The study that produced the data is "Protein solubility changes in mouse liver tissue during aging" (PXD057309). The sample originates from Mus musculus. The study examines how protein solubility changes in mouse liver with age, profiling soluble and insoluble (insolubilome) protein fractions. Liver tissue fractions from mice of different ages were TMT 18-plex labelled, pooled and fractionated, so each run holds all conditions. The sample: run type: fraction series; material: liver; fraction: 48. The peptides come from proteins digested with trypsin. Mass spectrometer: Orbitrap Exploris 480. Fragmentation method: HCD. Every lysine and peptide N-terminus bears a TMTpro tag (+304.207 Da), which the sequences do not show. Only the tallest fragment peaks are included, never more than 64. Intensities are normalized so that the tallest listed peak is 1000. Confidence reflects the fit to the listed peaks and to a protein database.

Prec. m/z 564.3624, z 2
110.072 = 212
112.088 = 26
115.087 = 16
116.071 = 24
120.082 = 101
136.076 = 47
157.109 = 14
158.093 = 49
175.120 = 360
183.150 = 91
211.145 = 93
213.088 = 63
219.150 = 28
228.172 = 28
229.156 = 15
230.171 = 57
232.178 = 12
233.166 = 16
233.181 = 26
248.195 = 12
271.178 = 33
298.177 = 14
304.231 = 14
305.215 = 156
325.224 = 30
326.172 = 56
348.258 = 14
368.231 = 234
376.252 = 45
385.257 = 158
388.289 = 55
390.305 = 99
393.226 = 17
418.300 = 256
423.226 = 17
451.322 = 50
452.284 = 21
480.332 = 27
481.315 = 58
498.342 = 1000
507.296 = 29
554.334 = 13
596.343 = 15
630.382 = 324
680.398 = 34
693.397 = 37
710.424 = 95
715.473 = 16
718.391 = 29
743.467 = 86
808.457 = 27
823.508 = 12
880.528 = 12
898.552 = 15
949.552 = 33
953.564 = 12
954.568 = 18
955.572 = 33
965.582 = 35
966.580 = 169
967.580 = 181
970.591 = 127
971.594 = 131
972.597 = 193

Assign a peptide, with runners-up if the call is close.
LPDIPLR (confidence 0.90)

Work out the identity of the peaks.
498.342 y4
175.120 y1
630.382 b3
418.300 b1
368.231 y3-NH3
385.257 y3
305.215 whole tag
390.305 a1
710.424 y6
211.145 int. IP
183.150 int. IP-CO
743.467 b4
213.088 int. PD
481.315 y4-NH3
326.172 int. PDI
158.093 y1-NH3
693.397 y6-NH3
271.178 y2-NH3
480.332 y4-H2O
112.088 imm. R-NH3
423.226 int. PDIP
715.473 a4
596.343 y5-NH3
157.109 y1-H2O

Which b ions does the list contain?
b1, b3 and b4.